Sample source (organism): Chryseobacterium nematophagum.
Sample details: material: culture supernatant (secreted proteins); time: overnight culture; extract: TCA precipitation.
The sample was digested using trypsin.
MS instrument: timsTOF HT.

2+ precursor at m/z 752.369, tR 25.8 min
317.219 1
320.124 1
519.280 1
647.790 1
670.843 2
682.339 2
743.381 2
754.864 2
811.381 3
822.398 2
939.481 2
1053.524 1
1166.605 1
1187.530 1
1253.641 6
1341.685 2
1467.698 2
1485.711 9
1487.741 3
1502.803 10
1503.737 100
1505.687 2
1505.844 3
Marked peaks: [(317.219, "y(3)"), (519.280, "y(5)"), (682.339, "y(6)"), (811.381, "y(7)"), (939.481, "y(8)"), (1053.524, "y(9)"), (1166.605, "y(10)"), (1253.641, "y(11)"), (670.843, "y(12) 2+"), (822.398, "b(7)"), (1187.530, "b(10)"), (320.124, "b(3)-H2O"), (1503.737, "precursor")]
Peptide call: YSSLNKEYSDLGK
Assignment confidence: 90%
Modified residues: none; Calculated monoisotopic mass: 1502.7253 Da; Cleavages seen: 9 of 12; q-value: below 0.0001; From protein: Peptide chain release factor 1 (prfA, A0A3M7TDR1); Residues: 35-47; Protein's organism: Chryseobacterium nematophagum; Order not shown by the fragments: S9-D10, L11-K13